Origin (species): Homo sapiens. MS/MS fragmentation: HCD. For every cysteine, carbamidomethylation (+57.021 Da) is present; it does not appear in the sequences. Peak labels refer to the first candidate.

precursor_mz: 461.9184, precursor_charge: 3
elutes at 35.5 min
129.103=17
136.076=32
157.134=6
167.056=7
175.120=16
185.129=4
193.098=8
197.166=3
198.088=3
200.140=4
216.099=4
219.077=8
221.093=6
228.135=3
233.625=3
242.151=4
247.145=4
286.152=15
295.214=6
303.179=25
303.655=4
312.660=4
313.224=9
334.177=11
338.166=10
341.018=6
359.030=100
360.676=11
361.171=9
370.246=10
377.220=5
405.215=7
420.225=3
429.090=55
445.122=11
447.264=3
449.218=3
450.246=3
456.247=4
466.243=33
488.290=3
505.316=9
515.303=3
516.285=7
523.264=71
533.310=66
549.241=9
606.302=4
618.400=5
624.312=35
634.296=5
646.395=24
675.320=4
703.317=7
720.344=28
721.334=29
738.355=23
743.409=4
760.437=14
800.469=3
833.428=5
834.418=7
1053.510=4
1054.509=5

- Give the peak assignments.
  175.120 is y1, 303.179 is y2, 466.243 is y3, 233.625 is y3^2+, 523.264 is y4, 624.312 is y5, 312.660 is y5^2+, 738.355 is y6, 200.140 is b2, 313.224 is b3, 370.246 is b4, 533.310 is b5, 646.395 is b6, 760.437 is b7, 286.152 is y2-NH3, 449.218 is y3-NH3, 606.302 is y5-H2O, 303.655 is y5-H2O^2+, 720.344 is y6-H2O, 721.334 is y6-NH3, 360.676 is y6-H2O^2+, 361.171 is y6-NH3^2+, 833.428 is y7-H2O, 834.418 is y7-NH3, 1053.510 is y9-H2O, 1054.509 is y9-NH3, 295.214 is b3-H2O, 515.303 is b5-H2O, 516.285 is b5-NH3, 743.409 is b7-NH3, 505.316 is a5, 618.400 is a6, 456.247 is prec-NH3^3+, 157.134 is AI-CO internal, 185.129 is AI internal, 193.098 is GY-CO internal, 198.088 is NT-H2O internal, 216.099 is NT internal, 221.093 is GY internal, 228.135 is LN internal, 242.151 is AIG internal, 334.177 is IGY internal, 405.215 is AIGY internal, 447.264 is IGYL internal, 136.076 is immonium Y

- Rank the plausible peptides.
  KAIGYLNTGYQR
How sure: 0.99

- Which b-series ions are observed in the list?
  b2, b3, b4, b5, b6 and b7.

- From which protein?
  Alpha-2-macroglobulin (A2M, P01023), residues 1003 to 1014.

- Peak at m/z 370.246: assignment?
  Peak m/z 370.246 -> b4: the first 4 residues (KAIG), charge 1+.